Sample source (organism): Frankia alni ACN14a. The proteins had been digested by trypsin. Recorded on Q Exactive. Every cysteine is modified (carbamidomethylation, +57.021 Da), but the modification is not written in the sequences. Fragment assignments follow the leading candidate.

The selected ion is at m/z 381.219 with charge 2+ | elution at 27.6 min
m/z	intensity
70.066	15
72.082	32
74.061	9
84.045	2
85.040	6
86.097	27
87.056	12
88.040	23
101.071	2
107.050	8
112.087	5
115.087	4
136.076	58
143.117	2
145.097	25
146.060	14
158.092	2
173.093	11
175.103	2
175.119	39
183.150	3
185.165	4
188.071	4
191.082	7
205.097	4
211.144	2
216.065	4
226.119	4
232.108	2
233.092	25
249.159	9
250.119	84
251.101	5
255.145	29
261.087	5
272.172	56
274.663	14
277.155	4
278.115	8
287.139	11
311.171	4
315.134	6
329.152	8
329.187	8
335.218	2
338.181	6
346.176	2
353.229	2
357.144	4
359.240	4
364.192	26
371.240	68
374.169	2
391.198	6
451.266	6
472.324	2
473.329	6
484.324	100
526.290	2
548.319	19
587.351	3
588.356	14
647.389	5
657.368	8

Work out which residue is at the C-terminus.
It is arginine (R).

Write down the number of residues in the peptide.
Residue count: 7.

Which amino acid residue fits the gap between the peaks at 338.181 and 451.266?
The two peaks differ by 113.085; this matches leucine or isoleucine (L/I), residue mass 113.084.

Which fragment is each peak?
y1 +R (175.119), y2 +Y (338.181), y3 +L (451.266), y4 +P (548.319), y4^2 (274.663), y5 +V (647.389), b4 (311.171), y1-17 (158.092), a2 (87.056), immonium P (70.066), immonium V (72.082), immonium L/I (86.097), immonium R-17 (112.087), immonium Y (136.076)

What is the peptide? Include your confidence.
GGVPLYR
Probability correct: 0.99
Alternatives: -